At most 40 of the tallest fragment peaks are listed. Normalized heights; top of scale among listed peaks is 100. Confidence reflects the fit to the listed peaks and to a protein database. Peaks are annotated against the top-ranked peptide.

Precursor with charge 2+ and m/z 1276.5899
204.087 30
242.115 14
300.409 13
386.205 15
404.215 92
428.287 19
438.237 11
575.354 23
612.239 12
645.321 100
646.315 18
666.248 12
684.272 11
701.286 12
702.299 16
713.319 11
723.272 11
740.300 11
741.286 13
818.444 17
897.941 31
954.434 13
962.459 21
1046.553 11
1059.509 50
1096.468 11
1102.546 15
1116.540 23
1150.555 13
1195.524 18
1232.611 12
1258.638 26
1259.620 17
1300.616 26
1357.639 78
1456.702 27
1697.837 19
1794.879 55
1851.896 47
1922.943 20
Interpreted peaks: y11+ at 1059.51; y12+ +G at 1116.54; y14+ +PS at 1300.62; y15+ +G at 1357.64; y16+ +V at 1456.70; y19+ +P[+15.9949]GA at 1697.84; y20+ +P at 1794.88; y20++ at 897.94; y21+ +G at 1851.90; y22+ +A at 1922.94; b9+ at 701.29; b14+ at 1096.47; b15+ +V at 1195.52; b8-H2O+ at 612.24; b9-NH3+ at 684.27; b10-H2O+ at 740.30; b10-NH3+ at 741.29; int P[+15.9949]GA at 242.12; int PP[+15.9949]GAV at 438.24
Leading candidate: GNDGASGAAGPP[+15.9949]GAVGPSGP[+15.9949]P[+15.9949]GFP[+15.9949]GAP[+15.9949]GAK - 35%
Precursor neutral mass: 2551.165 Da

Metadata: Recorded for this sample: organism: Leucoraja erinacea (little skate); material: ampullae of Lorenzini hydrogel; extract: tryptic digest, MCX solid phase extraction. The proteins were cleaved with trypsin. Fragmentation = HCD.